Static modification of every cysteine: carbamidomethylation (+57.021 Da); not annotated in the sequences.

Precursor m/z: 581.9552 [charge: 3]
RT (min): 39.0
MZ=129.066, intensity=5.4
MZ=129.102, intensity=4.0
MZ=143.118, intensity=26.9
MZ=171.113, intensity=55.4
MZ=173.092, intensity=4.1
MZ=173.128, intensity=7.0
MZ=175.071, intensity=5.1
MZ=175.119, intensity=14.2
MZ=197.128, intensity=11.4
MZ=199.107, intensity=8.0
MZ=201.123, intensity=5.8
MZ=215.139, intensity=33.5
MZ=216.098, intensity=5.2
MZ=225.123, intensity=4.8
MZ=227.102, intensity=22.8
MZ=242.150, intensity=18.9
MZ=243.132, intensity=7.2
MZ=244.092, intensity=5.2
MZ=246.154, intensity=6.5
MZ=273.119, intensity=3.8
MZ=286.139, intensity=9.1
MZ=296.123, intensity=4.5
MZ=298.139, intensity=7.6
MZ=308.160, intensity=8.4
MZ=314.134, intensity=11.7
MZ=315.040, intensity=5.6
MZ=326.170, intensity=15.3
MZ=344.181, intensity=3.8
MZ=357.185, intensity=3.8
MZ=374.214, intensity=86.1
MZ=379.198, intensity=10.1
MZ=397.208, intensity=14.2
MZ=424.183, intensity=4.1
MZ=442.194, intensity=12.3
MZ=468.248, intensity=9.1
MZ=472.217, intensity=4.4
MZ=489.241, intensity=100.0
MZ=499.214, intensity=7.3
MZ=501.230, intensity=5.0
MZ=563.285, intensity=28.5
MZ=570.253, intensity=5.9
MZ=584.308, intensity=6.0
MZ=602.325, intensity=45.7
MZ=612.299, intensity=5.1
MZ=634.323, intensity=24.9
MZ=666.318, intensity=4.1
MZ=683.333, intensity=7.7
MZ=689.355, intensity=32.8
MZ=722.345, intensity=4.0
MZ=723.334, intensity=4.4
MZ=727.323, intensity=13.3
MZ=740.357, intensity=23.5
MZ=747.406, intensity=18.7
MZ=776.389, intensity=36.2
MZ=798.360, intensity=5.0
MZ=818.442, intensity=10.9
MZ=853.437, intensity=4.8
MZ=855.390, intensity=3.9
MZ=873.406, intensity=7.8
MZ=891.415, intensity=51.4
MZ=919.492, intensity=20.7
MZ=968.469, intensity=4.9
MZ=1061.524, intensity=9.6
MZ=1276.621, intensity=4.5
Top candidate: VAAPESQGLDSSLDGAAR - firm, 99%
Calculated mass: 1742.8435 Da; Precursor mass error: +0.2 ppm; From protein: Transcription factor Sp6 (SP6, Q3SY56); Organism: Homo sapiens; Neutral mass: 1742.844 Da
Ions assigned: int GA (129.07); a2 (143.12); b2 (171.11); int SL-CO (173.13); int SS (175.07); y1 (175.12); int PE-CO (199.11); int SL (201.12); int SQ (216.10); int PE (227.10); b3 (242.15); int DGA (244.09); y2 (246.15); int SQG (273.12); int GLD (286.14); int PES-H2O (296.12); int APE (298.14); int PES (314.13); y4-NH3 (357.19); y4 (374.21); int PESQ (442.19); b5 (468.25); y5-NH3 (472.22); y5 (489.24); int PESQG (499.21); y6 (602.33); int PESQGL (612.30); b7 (683.33); y7 (689.36); b8-H2O (722.35); b8-NH3 (723.33); b8 (740.36); y8 (776.39); b9 (853.44); y9-H2O (873.41); y9 (891.42); b10 (968.47); y11 (1061.52); y13 (1276.62)

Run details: The sample derives from Homo sapiens. Which fragmentation method? HCD.